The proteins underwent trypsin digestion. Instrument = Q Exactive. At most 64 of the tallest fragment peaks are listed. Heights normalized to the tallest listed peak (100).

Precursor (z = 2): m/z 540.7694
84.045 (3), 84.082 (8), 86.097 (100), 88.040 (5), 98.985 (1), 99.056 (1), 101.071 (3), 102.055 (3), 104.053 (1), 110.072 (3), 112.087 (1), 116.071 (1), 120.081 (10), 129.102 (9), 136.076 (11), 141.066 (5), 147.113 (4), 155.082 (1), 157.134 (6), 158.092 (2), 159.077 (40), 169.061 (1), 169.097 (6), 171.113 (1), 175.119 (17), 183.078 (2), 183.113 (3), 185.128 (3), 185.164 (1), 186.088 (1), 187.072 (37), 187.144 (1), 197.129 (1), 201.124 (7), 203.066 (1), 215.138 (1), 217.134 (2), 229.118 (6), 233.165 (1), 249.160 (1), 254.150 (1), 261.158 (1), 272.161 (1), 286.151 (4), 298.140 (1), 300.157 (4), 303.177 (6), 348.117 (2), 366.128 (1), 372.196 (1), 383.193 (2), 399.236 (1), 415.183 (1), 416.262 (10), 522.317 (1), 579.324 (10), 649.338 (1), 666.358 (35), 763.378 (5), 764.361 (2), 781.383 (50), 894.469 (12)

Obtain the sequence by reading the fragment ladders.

The precursor is at m/z 540.7694, its charge is 2+, and its neutral mass is 1079.524 Da.

y ions read from the C-terminal end; the starting point is water plus a proton (19.018):
y1 175.119: +156.101 = R
y2 303.177: +128.058 = Q
y3 416.262: +113.085 = L/I
y4 579.324: +163.062 = Y
y5 666.358: +87.034 = S
y6 781.383: +115.025 = D
y7 894.469: +113.086 = L/I
From the last y ion to the intact peptide (MH+): 186.06 = a gap, perhaps W, or A + D, or E + G

Starting from a proton (1.007), the b series reads from the N-terminus:
b 187.072: +186.065 = a gap, perhaps W, or A + D, or E + G
b 300.157: +113.085 = L/I
b 415.183: +115.026 = D

From these steps alone: <gap 186.065>LDSYLQR. Any L could be I.

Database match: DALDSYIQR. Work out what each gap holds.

The gap of 186.065 is DA, calculated 186.064.
Peptide mass: 1079.525 Da (calculated).

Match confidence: 99%
Ion assignments: Q-NH3 immonium (84.045), L/I immonium (86.097), a1 (88.040), Q immonium (101.071), R-NH3 immonium (112.087), Y immonium (136.076), AL-CO internal (157.134), y1-NH3 (158.092), a2 (159.077), b2-H2O (169.061), y1 (175.119), AL internal (185.128), b2 (187.072), LD-CO internal (201.124), DS internal (203.066), LD internal (229.118), a3 (272.161), y2-NH3 (286.151), b3 (300.157), y2 (303.177), DSY-H2O internal (348.117), DSY internal (366.128), y3-NH3 (399.236), b4 (415.183), y3 (416.262), y4 (579.324), y5 (666.358), y6-H2O (763.378), y6-NH3 (764.361), y6 (781.383), y7 (894.469)